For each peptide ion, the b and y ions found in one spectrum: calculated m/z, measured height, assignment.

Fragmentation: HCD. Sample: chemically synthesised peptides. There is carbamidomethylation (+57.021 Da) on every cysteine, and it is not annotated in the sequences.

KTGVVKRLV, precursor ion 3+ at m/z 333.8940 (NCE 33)
[118.086] 3.00 [y1+] | [230.150] 3.00 [b2+] | [231.170] 3.00 [y2+] | [258.187] 4.00 [y4++] | [287.171] 2.00 [b3+] | [307.721] 22.00 [y5++]
[357.255] 13.00 [y6++] | [385.766] 35.01 [y7++] | [387.271] 36.01 [y3+] | [436.290] 52.98 [y8++] | [515.366] 100.00 [y4+] | [614.435] 75.98 [y5+]
[713.503] 11.00 [y6+] | [770.525] 9.00 [y7+]

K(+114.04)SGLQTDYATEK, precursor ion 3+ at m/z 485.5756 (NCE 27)
[147.113] 15.00 [y1+] | [224.624] 1.00 [y4++] | [250.645] 7.00 [b4++] | [276.155] 12.00 [y2+] | [306.155] 11.00 [y5++] | [314.674] 12.00 [b5++]
[330.177] 11.00 [b2+] | [363.669] 2.00 [y6++] | [365.198] 5.00 [b6++] | [377.203] 34.01 [y3+] | [387.199] 40.99 [b3+] | [414.193] 13.00 [y7++]
[422.712] 4.00 [b7++] | [448.240] 64.99 [y4+] | [478.222] 4.00 [y8++] | [500.283] 81.98 [b4+] | [611.304] 99.02 [y5+] | [628.341] 47.00 [b5+]
[726.330] 71.00 [y6+] | [729.389] 5.00 [b6+] | [827.378] 100.00 [y7+] | [844.416] 16.00 [b7+] | [955.437] 5.00 [y8+]

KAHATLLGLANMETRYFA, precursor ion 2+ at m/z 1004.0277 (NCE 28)
[337.198] 39.99 [b3+] | [408.235] 33.01 [b4+] | [509.283] 16.00 [b5+] | [622.367] 50.98 [b6+] | [657.336] 37.01 [y5+] | [735.451] 85.01 [b7+]
[786.378] 21.00 [y6+] | [792.473] 21.00 [b8+] | [804.438] 21.00 [b15++] | [885.970] 17.00 [b16++] | [904.462] 64.99 [y16++] | [905.557] 21.00 [b9+]
[917.419] 13.00 [y7+] | [939.980] 24.00 [y17++] | [959.504] 100.00 [b17++] | [1031.462] 27.00 [y8+] | [1102.499] 36.01 [y9+] | [1272.604] 81.01 [y11+]
[1385.688] 24.00 [y12+] | [1498.772] 12.00 [y13+]

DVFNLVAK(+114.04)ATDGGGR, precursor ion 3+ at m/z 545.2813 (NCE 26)
[175.119] 1.00 [y1+] | [215.103] 37.01 [b2+] | [232.140] 1.00 [y2+] | [281.633] 6.00 [y6++] | [289.162] 3.00 [y3+] | [317.151] 4.00 [y7++]
[346.183] 23.00 [y4+] | [362.171] 8.00 [b3+] | [438.220] 18.99 [y8++] | [461.210] 32.01 [y5+] | [473.739] 32.01 [y9++] | [476.214] 8.00 [b4+]
[501.274] 3.00 [b8++] | [523.273] 37.99 [y10++] | [536.793] 2.00 [b9++] | [562.258] 35.01 [y6+] | [579.815] 27.00 [y11++] | [589.298] 15.00 [b5+]
[633.295] 41.99 [y7+] | [636.836] 29.00 [y12++] | [688.366] 9.00 [b6+] | [701.852] 17.00 [b13++] | [710.371] 100.00 [y13++] | [759.404] 6.00 [b7+]
[875.433] 11.00 [y8+] | [946.470] 23.00 [y9+] | [1001.541] 2.00 [b8+] | [1045.538] 8.00 [y10+] | [1158.623] 2.00 [y11+]

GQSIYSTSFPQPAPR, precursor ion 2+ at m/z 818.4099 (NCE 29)
[175.119] 3.00 [y1+] | [186.087] 27.00 [b2+] | [272.172] 18.01 [y2+] | [273.119] 34.01 [b3+] | [343.209] 3.00 [y3+] | [386.203] 5.00 [b4+]
[440.262] 39.99 [y4+] | [549.267] 3.00 [b5+] | [568.320] 4.00 [y5+] | [625.812] 1.00 [y11++] | [636.299] 2.00 [b6+] | [665.373] 93.02 [y6+]
[737.346] 1.00 [b7+] | [812.441] 32.01 [y7+] | [899.473] 42.99 [y8+] | [1000.521] 36.01 [y9+] | [1087.553] 81.01 [y10+] | [1250.616] 100.00 [y11+]
[1363.700] 10.00 [y12+] | [1450.733] 15.00 [y13+]

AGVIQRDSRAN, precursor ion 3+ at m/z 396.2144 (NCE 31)
[129.066] 10.00 [b2+] | [204.098] 5.00 [y2+] | [423.712] 22.00 [y7++] | [447.231] 11.00 [y4+] | [480.254] 64.99 [y8++] | [529.789] 35.01 [y9++]
[558.299] 100.00 [y10++] | [562.258] 6.00 [y5+]

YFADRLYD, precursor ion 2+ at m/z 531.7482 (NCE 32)
[134.045] 2.00 [y1+] | [297.108] 3.00 [y2+] | [311.139] 7.00 [b2+] | [327.156] 1.00 [b5++] | [566.293] 10.00 [y4+] | [653.304] 5.00 [b5+]
[681.320] 13.00 [y5+] | [752.357] 100.00 [y6+] | [766.388] 7.00 [b6+] | [899.426] 35.01 [y7+] | [929.452] 1.00 [b7+]

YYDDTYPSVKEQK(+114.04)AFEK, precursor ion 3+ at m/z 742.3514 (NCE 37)
[147.113] 48.00 [y1+] | [276.155] 33.01 [y2+] | [327.134] 25.00 [b2+] | [423.224] 48.00 [y3+] | [442.161] 11.00 [b3+] | [494.261] 38.99 [y4+]
[561.301] 16.00 [y8++] | [610.835] 13.00 [y9++] | [654.351] 12.00 [y10++] | [702.878] 100.00 [y11++] | [736.399] 41.99 [y5+] | [784.409] 18.01 [y12++]
[864.457] 25.00 [y6+] | [949.960] 7.00 [y15++] | [993.500] 58.01 [y7+] | [1121.595] 62.01 [y8+] | [1220.663] 16.00 [y9+] | [1307.695] 31.01 [y10+]
[1404.748] 91.02 [y11+]

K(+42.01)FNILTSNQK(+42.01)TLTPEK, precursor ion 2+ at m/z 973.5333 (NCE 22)
[147.113] 4.00 [y1+] | [276.155] 1.00 [y2+] | [318.181] 21.00 [b2+] | [373.208] 100.00 [y3+] | [432.224] 26.00 [b3+] | [474.256] 43.99 [y4+]
[545.308] 52.00 [b4+] | [587.340] 10.00 [y5+] | [658.392] 33.01 [b5+] | [688.388] 13.00 [y6+] | [701.383] 2.00 [y12++] | [759.440] 13.00 [b6+]
[814.946] 3.00 [y14++] | [846.472] 3.00 [b7+] | [858.493] 8.00 [y7+] | [888.481] 1.00 [y15++] | [960.515] 2.00 [b8+] | [986.552] 5.00 [y8+]
[1088.573] 4.00 [b9+] | [1100.595] 11.00 [y9+] | [1187.627] 28.00 [y10+] | [1258.679] 6.00 [b10+] | [1288.674] 54.00 [y11+] | [1359.727] 3.00 [b11+]
[1401.758] 37.99 [y12+] | [1472.811] 7.00 [b12+] | [1514.842] 6.00 [y13+] | [1573.858] 15.00 [b13+] | [1628.885] 8.00 [y14+]

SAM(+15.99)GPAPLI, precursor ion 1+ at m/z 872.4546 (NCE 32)
[159.076] 2.00 [b2+] | [245.186] 8.00 [y2+] | [306.112] 8.00 [b3+] | [342.239] 100.00 [y3+] | [363.133] 15.00 [b4+] | [413.276] 5.00 [y4+]
[460.186] 7.00 [b5+] | [510.329] 13.00 [y5+] | [531.223] 18.99 [b6+] | [567.350] 10.00 [y6+] | [628.276] 4.00 [b7+] | [714.385] 4.00 [y7+]
[741.360] 8.00 [b8+]

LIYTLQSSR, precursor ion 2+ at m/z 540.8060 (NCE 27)
[227.175] 30.00 [b2+] | [262.151] 1.00 [y2+] | [295.666] 1.00 [y5++] | [349.183] 6.00 [y3+] | [390.239] 3.00 [b3+] | [427.722] 11.00 [y7++]
[477.242] 14.00 [y4+] | [491.286] 3.00 [b4+] | [590.326] 17.00 [y5+] | [691.373] 27.00 [y6+] | [854.437] 100.00 [y7+] | [967.521] 4.00 [y8+]

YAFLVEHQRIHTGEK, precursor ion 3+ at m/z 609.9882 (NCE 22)
[235.108] 24.24 [b2+] | [382.176] 9.09 [b3+] | [553.297] 6.06 [y9++] | [617.818] 18.18 [y10++] | [667.352] 39.40 [y11++] | [723.894] 39.40 [y12++]
[797.428] 100.00 [y13++] | [832.947] 24.24 [y14++] | [841.426] 6.06 [b14++]

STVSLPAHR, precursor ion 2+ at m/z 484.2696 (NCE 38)
[175.119] 24.00 [y1+] | [189.087] 26.00 [b2+] | [240.638] 8.00 [y4++] | [288.155] 4.00 [b3+] | [297.180] 2.00 [y5++] | [312.178] 4.00 [y2+]
[375.187] 4.00 [b4+] | [383.215] 5.00 [y3+] | [480.268] 100.00 [y4+] | [593.352] 18.01 [y5+] | [680.384] 83.01 [y6+] | [779.452] 32.01 [y7+]

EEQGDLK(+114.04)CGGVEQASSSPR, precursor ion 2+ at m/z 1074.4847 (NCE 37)
[175.119] 12.00 [y1+] | [272.172] 18.01 [y2+] | [359.204] 9.00 [y3+] | [446.236] 9.00 [y4+] | [533.268] 20.00 [y5+] | [559.199] 5.00 [b5+]
[604.305] 12.00 [y6+] | [732.363] 24.00 [y7+] | [861.406] 26.00 [y8+] | [960.474] 11.00 [y9+] | [1017.496] 18.01 [y10+] | [1234.548] 100.00 [y12+]
[1476.686] 21.00 [y13+] | [1589.770] 9.00 [y14+]